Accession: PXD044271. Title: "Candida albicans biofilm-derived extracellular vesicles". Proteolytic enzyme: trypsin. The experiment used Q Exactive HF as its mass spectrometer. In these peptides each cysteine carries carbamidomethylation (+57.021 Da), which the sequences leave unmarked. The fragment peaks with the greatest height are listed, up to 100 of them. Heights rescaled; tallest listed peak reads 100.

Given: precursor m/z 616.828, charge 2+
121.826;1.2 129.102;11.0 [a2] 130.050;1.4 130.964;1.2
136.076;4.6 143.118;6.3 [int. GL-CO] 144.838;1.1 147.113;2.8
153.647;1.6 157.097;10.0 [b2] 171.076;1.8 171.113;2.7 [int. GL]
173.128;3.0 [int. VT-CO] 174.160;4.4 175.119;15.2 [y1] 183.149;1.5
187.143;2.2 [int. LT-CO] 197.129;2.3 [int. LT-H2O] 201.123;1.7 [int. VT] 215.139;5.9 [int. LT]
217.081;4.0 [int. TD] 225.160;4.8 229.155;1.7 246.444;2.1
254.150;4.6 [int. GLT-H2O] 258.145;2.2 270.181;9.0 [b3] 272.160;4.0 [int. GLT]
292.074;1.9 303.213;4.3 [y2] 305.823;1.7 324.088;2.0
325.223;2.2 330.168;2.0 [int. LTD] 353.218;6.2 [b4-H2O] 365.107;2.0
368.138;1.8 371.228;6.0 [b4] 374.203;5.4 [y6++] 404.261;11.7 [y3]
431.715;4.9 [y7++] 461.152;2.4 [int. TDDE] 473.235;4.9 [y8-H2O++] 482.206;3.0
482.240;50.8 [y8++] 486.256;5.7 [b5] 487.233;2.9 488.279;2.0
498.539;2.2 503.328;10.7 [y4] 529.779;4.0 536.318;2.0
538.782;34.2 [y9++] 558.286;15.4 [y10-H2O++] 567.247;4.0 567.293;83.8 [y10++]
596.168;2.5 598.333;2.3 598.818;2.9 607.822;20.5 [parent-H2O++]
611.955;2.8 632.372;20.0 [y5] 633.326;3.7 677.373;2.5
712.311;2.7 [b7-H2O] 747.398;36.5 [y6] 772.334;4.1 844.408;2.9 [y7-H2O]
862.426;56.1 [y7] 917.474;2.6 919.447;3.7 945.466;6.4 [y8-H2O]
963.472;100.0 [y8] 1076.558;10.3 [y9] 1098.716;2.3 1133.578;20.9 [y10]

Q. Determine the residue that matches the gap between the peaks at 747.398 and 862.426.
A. A residue mass of 115.027, that of aspartate (D), matches the observed gap of 115.028.

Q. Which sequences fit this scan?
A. VGLTDDEVTKR, confident

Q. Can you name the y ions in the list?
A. y1, y2, y3, y4, y5, y6, y7, y8, y9 and y10.

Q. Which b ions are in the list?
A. b2, b3, b4 and b5.

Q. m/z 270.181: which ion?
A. m/z: 270.181 | Ion: b3 | Description: the first 3 residues (VGL), charge 1+